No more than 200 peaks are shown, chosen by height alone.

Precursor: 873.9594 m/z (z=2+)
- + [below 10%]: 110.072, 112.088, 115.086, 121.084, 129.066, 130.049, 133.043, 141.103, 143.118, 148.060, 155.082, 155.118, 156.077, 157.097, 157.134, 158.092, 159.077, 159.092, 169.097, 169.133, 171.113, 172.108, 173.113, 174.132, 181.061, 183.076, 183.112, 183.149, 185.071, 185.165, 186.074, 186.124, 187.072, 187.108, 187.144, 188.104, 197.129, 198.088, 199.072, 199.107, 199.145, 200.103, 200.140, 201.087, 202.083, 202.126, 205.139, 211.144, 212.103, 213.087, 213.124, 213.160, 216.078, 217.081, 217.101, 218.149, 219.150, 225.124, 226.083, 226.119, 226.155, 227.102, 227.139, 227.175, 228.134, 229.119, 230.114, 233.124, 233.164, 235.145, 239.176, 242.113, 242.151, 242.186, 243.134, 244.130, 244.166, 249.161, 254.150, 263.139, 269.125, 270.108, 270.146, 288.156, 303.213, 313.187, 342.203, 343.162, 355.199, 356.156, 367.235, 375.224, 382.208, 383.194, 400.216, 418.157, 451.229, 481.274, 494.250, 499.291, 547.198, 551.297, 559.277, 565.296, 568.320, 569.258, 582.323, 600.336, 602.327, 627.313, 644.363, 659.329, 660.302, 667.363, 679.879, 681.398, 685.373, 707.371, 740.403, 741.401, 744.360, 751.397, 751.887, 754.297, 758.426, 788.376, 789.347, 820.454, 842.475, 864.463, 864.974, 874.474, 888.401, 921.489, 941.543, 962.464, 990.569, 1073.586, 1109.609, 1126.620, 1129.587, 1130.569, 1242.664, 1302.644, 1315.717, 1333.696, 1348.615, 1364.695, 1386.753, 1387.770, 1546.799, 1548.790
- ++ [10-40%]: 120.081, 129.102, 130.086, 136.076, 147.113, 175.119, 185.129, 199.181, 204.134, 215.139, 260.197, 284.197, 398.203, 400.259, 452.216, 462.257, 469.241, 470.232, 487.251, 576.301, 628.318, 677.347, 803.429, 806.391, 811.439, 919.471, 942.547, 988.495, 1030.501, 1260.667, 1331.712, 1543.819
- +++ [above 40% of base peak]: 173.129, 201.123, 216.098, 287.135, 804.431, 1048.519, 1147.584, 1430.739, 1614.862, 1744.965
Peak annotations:
m/z 147.113: y1
m/z 260.197: y2
m/z 375.224: y3
m/z 462.257: y4
m/z 576.301: y5
m/z 677.347: y6
m/z 806.391: y7
m/z 919.471: y8
m/z 1048.519: y9
m/z 1147.584: y10
m/z 1260.667: y11
m/z 1331.712: y12
m/z 1546.799: y14
m/z 201.123: b2
m/z 288.156: b3
m/z 487.251: b5
m/z 600.336: b6
m/z 129.102: y1-H2O
m/z 130.086: y1-NH3
m/z 242.186: y2-H2O
m/z 559.277: y5-NH3
m/z 788.376: y7-H2O
m/z 1030.501: y9-H2O
m/z 1130.569: y10-NH3
m/z 565.296: y10-H2O^2
m/z 1242.664: y11-H2O
m/z 183.112: b2-H2O
m/z 270.146: b3-H2O
m/z 398.203: b4-H2O
m/z 469.241: b5-H2O
m/z 582.323: b6-H2O
m/z 681.398: b7-H2O
m/z 173.129: a2
m/z 157.134: int. AL-CO
m/z 172.108: int. QA-CO
m/z 185.129: int. AL
m/z 185.165: int. LV-CO
m/z 188.104: int. SQ-CO
m/z 198.088: int. SQ-H2O
m/z 200.103: int. QA
m/z 202.083: int. NS
m/z 213.160: int. LV
m/z 215.139: int. EL-CO
m/z 216.098: int. SQ
m/z 225.124: int. EL-H2O
m/z 229.119: int. VE
m/z 243.134: int. EL
m/z 269.125: int. SQA-H2O
m/z 284.197: int. ALV
m/z 287.135: int. SQA
m/z 313.187: int. QAL
m/z 342.203: int. LVE
m/z 418.157: int. TNSD
m/z 174.132: a2 iso1
m/z 202.126: b2 iso1
m/z 217.101: int. SQ iso1
Best candidate: SISQALVELETNSDLK
Match confidence: 99%
Mods: none
Monoisotopic mass: 1745.9047 Da
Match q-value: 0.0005
Protein match: Small ribosomal subunit protein eS7 (RpS7, Q962S0)
Position in protein: 19-34
Measured neutral mass: 1745.904 Da
Peptide ends: one end was not made by the enzyme
Order taken from the database: S1-I2

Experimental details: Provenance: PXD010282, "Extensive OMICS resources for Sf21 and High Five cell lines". Organisms in this study: Spodoptera frugiperda and Trichoplusia ni. Sample details: strain: Sf21; material: cells; extract: tryptic peptides, high pH reversed-phase prefractionated; method: MaxQuant Andromeda peak list, HCD FTMS. Protease used: trypsin. Where isotope peaks gave a fragment's charge, it was converted to its singly charged m/z.